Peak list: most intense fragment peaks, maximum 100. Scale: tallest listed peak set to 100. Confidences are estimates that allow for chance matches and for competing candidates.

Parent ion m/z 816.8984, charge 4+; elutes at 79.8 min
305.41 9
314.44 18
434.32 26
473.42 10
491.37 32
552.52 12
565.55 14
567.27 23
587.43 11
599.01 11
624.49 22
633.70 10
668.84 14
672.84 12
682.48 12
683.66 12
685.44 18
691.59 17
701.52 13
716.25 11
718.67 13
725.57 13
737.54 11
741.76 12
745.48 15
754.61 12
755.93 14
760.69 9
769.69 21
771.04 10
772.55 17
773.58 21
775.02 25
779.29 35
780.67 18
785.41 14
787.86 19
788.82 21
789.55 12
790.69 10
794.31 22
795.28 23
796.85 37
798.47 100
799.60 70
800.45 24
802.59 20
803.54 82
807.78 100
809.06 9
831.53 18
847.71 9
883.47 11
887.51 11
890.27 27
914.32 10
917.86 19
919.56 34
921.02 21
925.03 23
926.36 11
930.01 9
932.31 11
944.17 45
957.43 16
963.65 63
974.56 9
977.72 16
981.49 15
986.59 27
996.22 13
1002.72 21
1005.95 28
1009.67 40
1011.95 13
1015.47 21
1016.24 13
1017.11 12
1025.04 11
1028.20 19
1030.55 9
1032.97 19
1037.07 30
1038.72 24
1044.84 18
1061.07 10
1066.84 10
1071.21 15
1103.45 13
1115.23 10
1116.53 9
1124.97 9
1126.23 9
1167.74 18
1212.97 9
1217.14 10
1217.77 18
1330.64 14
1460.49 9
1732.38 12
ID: NSGVEAVIEGVGDHALEYMTGGM(+15.99)VINLGTTGR picked at isotope +1 [85%]; or NSGVEAVIEGVGDHALEYM(+15.99)TGGMVINLGTTGR picked at isotope +1 [10%]
PTMs: oxidation on M23; Elemental formula: C137H223N39O49S2; Calculated monoisotopic mass: 3262.5598 Da; Bond coverage: 10 of 31; Residues whose order the peaks leave open: N1-G3, V4-L16, E17-Y18, G21-M23, I25-N26, T29-R32
Identified fragments for the first candidate: 434.32 is y4+; 491.37 is y5+; 831.53 is y8+; 1002.72 is y29+++; 775.02 is b16++; 921.02 is b18++; 986.59 is b19++; 1037.07 is b20++; 1167.74 is b23++; 1217.14 is b24++; 1330.64 is b26++

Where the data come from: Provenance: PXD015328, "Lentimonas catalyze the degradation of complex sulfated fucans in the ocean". Experimental condition: organism: Lentimonas sp; material: cells; extract: soluble proteins, in-gel tryptic digest. Proteins were cut into peptides with trypsin. Instrument: LTQ Orbitrap; fragmentation: CID. Fragment tolerance: 0.5 m/z.